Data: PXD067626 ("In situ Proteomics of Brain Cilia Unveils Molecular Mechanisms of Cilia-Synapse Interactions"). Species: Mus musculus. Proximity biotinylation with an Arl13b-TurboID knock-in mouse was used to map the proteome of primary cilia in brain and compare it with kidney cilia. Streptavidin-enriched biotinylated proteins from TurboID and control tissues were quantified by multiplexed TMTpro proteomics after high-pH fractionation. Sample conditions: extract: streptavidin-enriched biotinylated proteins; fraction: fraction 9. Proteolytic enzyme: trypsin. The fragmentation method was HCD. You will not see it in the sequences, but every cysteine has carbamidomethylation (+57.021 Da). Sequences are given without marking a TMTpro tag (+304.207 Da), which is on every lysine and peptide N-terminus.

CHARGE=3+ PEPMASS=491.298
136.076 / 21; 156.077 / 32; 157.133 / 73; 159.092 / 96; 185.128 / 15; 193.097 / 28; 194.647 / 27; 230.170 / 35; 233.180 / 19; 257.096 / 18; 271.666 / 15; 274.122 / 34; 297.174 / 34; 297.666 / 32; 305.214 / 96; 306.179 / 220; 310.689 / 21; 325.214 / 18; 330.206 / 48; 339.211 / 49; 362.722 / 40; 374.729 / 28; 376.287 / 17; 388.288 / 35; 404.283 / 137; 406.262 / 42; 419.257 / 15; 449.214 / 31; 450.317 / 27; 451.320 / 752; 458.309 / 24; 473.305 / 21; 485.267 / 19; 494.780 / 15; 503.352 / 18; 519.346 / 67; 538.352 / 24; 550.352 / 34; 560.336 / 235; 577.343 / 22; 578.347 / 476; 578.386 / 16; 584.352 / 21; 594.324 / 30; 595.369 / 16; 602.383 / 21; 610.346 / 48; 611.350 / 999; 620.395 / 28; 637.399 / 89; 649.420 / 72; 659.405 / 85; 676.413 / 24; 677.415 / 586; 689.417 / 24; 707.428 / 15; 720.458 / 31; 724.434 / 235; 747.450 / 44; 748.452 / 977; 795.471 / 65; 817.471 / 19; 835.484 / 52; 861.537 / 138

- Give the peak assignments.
  157.13 int(AL-CO)
185.13 int(AL)
274.12 int(LC)
297.67 y2-NH3++
305.21 whole tag
306.18 y2++
362.72 y3++
376.29 a1+
404.28 b1+
451.32 y1+
473.31 b2-H2O+
550.35 a3+
560.34 b3-H2O+
578.35 b3+
594.32 y2-NH3+
611.35 y2+
649.42 a4+
659.41 b4-H2O+
677.42 b4+
720.46 a5+
724.43 y3+
748.45 b5+
795.47 y4+
861.54 b6+

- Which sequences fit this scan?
  VSSVALCK
Confidence in the match: 99%
Other possibilities: none in contention